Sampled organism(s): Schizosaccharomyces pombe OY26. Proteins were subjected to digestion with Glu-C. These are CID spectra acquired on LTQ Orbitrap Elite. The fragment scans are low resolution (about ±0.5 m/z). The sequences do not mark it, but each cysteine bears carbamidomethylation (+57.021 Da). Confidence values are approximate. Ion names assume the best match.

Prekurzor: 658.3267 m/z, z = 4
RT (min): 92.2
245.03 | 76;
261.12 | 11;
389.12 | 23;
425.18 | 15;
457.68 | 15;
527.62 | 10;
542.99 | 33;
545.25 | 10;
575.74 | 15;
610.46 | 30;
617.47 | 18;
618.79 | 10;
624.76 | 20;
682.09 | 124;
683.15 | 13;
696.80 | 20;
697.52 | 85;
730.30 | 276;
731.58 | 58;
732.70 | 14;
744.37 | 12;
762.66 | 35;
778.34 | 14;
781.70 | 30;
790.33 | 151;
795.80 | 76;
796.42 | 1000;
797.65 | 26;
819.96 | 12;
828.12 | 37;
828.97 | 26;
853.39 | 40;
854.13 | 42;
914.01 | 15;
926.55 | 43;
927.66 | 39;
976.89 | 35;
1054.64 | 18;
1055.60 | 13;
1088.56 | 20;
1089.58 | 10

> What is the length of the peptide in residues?
It has 23 residues.

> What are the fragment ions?
m/z 730.30: b19+++
m/z 790.33: b21-H2O+++
m/z 682.09: b12++
m/z 795.80: b14++
m/z 245.03: y2
m/z 731.58: b13++
m/z 853.39: b15++
m/z 542.99: b10++

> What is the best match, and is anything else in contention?
RVTQRASDAVYDVEDFVHVPTPE - very high, 99%

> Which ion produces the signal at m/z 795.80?
m/z 795.80 represents b14++, namely the first 14 residues (RVTQRASDAVYDVE), charge 2+.